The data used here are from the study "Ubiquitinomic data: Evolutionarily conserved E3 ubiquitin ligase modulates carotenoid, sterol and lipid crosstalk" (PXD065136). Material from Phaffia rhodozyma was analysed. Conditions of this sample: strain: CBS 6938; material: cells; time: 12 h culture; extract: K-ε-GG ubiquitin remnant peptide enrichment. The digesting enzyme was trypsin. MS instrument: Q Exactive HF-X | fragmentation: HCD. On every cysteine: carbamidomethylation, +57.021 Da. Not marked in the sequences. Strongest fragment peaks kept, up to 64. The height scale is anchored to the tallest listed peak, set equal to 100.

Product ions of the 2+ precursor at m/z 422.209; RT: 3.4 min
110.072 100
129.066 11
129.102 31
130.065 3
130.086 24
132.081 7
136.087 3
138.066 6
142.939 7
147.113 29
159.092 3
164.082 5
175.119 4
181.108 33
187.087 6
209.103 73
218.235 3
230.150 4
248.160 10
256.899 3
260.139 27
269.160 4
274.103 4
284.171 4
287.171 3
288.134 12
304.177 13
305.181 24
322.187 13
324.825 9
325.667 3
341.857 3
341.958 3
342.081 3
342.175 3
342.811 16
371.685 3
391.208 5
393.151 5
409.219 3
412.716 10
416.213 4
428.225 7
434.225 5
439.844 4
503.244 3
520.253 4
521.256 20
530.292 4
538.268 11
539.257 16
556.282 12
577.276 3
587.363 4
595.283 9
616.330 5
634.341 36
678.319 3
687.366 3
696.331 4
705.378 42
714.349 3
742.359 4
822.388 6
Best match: TWQGSHK, probability 95%
Modified residues: none | Formula: C37H54N12O11 | Explained intensity: 38% | Bonds covered: 5 of 6 | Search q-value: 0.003 | Protein: Uncharacterized protein (A0A0F7STQ8) | Residues: 395-401 | Taxon: Phaffia rhodozyma | Precursor neutral mass: 842.403 Da
Fragment matches: 147.11 y1, 284.17 y2, 428.23 y4, 556.28 y5, 742.36 y6, 371.69 y6 2+, 288.13 b2, 129.10 y1-H2O, 130.09 y1-NH3, 538.27 y5-H2O, 539.26 y5-NH3, 260.14 a2, 110.07 imm. H, 159.09 imm. W
Likely also present: HAISEGTK, 2+, precursor 421.72. Ions: 209.10 b2, 248.16 y2, 305.18 y3, 322.19 b3, 409.22 b4, 434.23 y4, 521.26 y5, 595.28 b6, 634.34 y6, 696.33 b7, 705.38 y7